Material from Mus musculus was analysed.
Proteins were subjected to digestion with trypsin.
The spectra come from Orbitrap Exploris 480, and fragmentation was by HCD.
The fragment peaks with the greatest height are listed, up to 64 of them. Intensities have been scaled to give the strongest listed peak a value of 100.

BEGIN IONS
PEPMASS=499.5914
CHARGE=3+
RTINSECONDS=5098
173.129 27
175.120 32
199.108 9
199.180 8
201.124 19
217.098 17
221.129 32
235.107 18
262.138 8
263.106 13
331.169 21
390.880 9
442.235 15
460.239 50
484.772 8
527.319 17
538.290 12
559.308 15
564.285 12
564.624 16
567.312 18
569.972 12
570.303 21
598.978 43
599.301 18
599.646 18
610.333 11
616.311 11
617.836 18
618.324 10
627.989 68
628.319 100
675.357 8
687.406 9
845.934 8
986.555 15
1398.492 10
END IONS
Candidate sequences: {"FDTFGELKVPTDK": "high, 99%"}
PTMs: none | Monoisotopic mass: 1495.7559 Da | Precursor mass error: -2.3 ppm | Species: Mus musculus | Observed mass: 1495.752 Da | Order taken from the database: G5-L7, P10-T11, D12-K13
Peaks accounted for: a2 at 235.107; y2 at 262.138; b2 at 263.106; y4-H2O at 442.235; y4 at 460.239; y9-H2O 2+ at 484.772; y5 at 559.308; y10 2+ at 567.312; y11 2+ at 617.836; b11 2+ at 618.324; y12 2+ at 675.357; y6 at 687.406; y9 at 986.555